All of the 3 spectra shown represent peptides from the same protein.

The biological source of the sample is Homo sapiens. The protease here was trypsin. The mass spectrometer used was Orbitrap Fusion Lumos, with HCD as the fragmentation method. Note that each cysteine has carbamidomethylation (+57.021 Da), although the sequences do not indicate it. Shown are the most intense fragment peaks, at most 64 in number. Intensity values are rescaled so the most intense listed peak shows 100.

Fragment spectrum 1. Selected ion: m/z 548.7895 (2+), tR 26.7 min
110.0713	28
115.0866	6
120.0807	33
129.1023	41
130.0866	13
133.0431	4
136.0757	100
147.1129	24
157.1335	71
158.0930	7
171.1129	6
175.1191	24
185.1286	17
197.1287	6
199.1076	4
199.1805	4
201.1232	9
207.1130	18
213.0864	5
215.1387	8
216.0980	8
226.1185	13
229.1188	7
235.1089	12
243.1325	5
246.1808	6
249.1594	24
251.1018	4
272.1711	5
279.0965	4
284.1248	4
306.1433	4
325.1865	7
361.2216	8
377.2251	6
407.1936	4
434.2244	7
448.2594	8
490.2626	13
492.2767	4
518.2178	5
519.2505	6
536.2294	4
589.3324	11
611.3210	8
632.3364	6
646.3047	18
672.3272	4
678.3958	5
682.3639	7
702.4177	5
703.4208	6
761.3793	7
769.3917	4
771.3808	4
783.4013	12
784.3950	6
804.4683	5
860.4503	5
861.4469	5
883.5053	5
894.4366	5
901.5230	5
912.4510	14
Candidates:
1. AIETAYAMVK | 99%
Assigned peaks: {"147.1129": "y1", "246.1808": "y2", "377.2251": "y3", "448.2594": "y4", "611.3210": "y5", "682.3639": "y6", "783.4013": "y7", "912.4510": "y8", "185.1286": "b2", "129.1023": "y1-18", "130.0866": "y1-17", "894.4366": "y8-18", "157.1335": "a2", "306.1433": "internal AYA", "407.1936": "internal TAYA", "136.0757": "imm(Y)"}
Likely co-fragmented peptide: KVPQVSTPTLVEVSR, 3+, precursor 547.32. Ions: y1 175.1191, y3 361.2216, y4 490.2626, y5 589.3324, y6 702.4177

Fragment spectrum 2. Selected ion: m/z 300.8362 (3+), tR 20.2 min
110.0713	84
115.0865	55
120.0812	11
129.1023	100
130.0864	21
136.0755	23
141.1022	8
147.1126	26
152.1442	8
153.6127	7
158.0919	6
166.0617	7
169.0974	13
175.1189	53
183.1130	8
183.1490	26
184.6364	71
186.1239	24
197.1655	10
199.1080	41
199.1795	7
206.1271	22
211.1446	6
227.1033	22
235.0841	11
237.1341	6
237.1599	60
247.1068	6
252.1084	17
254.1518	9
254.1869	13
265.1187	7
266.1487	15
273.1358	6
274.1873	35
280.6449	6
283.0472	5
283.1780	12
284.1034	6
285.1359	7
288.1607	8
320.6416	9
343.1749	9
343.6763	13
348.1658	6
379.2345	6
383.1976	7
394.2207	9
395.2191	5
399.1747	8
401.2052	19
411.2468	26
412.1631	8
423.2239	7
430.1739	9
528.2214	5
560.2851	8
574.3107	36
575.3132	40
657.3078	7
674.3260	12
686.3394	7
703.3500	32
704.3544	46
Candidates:
1. LINHFEK | 95%
Assigned peaks: {"147.1126": "y1", "423.2239": "y3", "560.2851": "y4", "280.6449": "y4^2", "674.3260": "y5", "129.1023": "y1-18", "130.0864": "y1-17", "199.1795": "a2", "110.0713": "imm(H)", "120.0812": "imm(F)"}

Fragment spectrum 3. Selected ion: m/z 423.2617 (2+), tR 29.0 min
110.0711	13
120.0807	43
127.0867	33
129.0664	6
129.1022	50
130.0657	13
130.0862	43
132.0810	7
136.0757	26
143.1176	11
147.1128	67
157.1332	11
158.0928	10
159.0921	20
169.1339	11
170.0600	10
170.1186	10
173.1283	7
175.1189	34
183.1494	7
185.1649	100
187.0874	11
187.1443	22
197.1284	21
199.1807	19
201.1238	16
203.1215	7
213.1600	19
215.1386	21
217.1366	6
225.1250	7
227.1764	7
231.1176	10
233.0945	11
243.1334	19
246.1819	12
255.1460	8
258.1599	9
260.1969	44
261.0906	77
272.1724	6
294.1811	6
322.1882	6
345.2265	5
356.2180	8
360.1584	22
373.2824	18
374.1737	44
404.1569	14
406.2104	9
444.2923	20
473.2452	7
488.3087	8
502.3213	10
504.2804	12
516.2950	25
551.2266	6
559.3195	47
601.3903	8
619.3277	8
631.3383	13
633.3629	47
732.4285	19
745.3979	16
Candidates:
1. LVMEIIK | 99%
Assigned peaks: {"147.1128": "y1", "260.1969": "y2", "373.2824": "y3", "502.3213": "y4", "633.3629": "y5", "732.4285": "y6", "213.1600": "b2", "473.2452": "b4", "129.1022": "y1-18", "130.0862": "y1-17", "185.1649": "a2", "356.2180": "internal EII", "360.1584": "internal VME", "374.1737": "internal MEI"}

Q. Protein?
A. Probable helicase senataxin (SETX, Q7Z333).